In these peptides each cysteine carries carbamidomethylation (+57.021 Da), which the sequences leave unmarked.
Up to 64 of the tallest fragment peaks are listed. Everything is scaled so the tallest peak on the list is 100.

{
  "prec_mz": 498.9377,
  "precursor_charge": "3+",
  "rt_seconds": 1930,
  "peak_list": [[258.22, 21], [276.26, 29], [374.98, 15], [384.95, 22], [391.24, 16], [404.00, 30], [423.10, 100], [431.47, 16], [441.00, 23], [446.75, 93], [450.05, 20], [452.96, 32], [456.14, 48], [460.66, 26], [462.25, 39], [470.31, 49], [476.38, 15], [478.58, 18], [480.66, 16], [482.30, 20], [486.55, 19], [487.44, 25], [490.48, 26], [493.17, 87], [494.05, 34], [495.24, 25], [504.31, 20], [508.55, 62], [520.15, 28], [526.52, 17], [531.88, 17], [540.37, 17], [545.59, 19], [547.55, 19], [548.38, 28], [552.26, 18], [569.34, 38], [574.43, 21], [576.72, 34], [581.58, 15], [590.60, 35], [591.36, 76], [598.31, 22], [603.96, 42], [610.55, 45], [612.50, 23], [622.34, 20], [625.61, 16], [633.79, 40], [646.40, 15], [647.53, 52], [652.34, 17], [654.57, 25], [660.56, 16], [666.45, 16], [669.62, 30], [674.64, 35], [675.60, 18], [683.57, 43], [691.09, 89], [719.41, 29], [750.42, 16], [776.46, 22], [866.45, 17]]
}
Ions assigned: 276.26 -> y2; 504.31 -> y4; 591.36 -> y5; 719.41 -> y6; 866.45 -> y7; 776.46 -> b7; 452.96 -> b8++; 610.55 -> b11++; 258.22 -> y2-H2O; 493.17 -> prec-H2O+++
Suggested sequence: SGKKPMFKSVEEK (prob. 99%)
Molecular formula: C66H111N17O20S
Monoisotopic mass: 1493.7912 Da
Precursor error: +0.0 ppm
Intensity explained: 19%
Bonds covered: 5 of 12
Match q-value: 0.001
Source protein: Synaptopodin 2-like protein (SYNPO2L, A0A6J0TH30)
Location: 725-737
Taxon: Pogona vitticeps
Measured neutral mass: 1493.791 Da

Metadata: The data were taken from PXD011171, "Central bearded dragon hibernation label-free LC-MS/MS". Derived from Pogona vitticeps. Cleavage enzyme: trypsin. For these measurements the instrument was Orbitrap Fusion Lumos. MS2 resolution: low (0.5 m/z tolerance).